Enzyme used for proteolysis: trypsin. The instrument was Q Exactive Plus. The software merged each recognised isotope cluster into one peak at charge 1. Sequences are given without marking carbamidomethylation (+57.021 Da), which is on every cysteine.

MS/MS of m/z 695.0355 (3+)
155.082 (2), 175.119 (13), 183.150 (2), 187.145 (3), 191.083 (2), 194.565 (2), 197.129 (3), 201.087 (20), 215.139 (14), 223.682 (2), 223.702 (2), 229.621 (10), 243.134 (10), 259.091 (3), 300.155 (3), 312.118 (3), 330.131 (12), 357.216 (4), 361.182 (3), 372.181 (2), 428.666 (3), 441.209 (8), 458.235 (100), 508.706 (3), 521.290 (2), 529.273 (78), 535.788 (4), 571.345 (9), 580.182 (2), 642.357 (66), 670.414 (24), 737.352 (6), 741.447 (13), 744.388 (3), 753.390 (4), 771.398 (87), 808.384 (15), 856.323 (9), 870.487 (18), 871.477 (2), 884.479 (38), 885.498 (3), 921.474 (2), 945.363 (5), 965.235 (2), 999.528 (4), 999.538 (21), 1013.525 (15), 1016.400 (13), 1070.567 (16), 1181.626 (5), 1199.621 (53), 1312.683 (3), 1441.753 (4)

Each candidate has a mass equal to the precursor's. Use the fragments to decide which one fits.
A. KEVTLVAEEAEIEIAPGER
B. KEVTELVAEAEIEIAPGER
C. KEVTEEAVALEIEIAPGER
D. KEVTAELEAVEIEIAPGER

A, namely KEVTLVAEEAEIEIAPGER. Matched ions (b and y): 20 for A, 17 for B, 15 for C and 15 for D.

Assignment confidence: 99%
Peak annotations:
458.24  y4
771.40  y7
529.27  y5
642.36  y6
1199.62  b11
884.48  y8
670.41  b6
999.54  b9
201.09  AE internal
870.49  b8
1070.57  b10
1013.53  y9
215.14  TL internal
741.45  b7
175.12  y1
330.13  AEE internal
243.13  EI internal
229.62  y4^2+
571.35  b5
441.21  y4-NH3
357.22  b3
535.79  b10^2+
1441.75  b13
753.39  y7-H2O
259.09  EE internal
197.13  TL-H2O internal
361.18  y3
312.12  AEE-H2O internal
1312.68  b12
300.16  VAE internal
187.15  TL-CO internal
155.08  PG internal